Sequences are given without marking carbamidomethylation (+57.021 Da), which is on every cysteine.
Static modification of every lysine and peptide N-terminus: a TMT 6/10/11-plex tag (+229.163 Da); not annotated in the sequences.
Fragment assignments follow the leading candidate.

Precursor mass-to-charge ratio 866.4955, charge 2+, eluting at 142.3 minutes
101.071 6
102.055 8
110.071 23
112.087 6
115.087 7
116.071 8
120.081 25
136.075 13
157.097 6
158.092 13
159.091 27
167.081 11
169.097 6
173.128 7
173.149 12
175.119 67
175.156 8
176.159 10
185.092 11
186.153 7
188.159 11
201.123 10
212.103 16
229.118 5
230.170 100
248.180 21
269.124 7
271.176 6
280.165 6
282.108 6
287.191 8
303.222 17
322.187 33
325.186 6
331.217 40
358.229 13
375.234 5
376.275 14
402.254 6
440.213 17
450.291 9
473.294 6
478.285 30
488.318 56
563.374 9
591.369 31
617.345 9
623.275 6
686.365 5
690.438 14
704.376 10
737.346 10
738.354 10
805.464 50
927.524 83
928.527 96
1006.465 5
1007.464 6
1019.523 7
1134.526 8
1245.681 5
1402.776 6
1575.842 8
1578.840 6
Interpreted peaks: y1 at 175.119 | y3 at 375.234 | y4 at 488.318 | y8 at 927.524 | b1 at 331.217 | b2 at 478.285 | b3 at 591.369 | b4 at 690.438 | b5 at 805.464 | y1-NH3 at 158.092 | y2-NH3 at 271.176 | a1 at 303.222 | a2 at 450.291 | a3 at 563.374 | int. LS-CO at 173.128 | int. LS at 201.123 | int. PN at 212.103 | int. LD at 229.118 | int. PNL at 325.186 | int. DPNL at 440.213 | immonium R-NH3 at 112.087 | immonium F at 120.081 | intact tag at 230.170 | y8 iso1 at 928.527
Candidate sequences:
1. TFLVDPNLDLSIR (very high)
Modifications: only the fixed ones
Monoisotopic mass: 1730.9770 Da
Precursor error: -0.3 ppm
Explained intensity: 65%
Backbone bonds with an ion: 8 of 12
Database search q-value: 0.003
Source protein: Gamma-tubulin complex component 2 (Tubgcp2, Q921G8)
Observed mass: 1730.976 Da
Stretches of unproven order: P6-D9, S11-I12

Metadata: Derived from Mus musculus. Sample details: material: primary lung fibroblasts; tmt channels: control, hypoosmotic, hyperosmotic, low temperature, high temperature (duplicates) mixed in one run. Digested with trypsin. MS/MS on Q Exactive, fragmentation by HCD.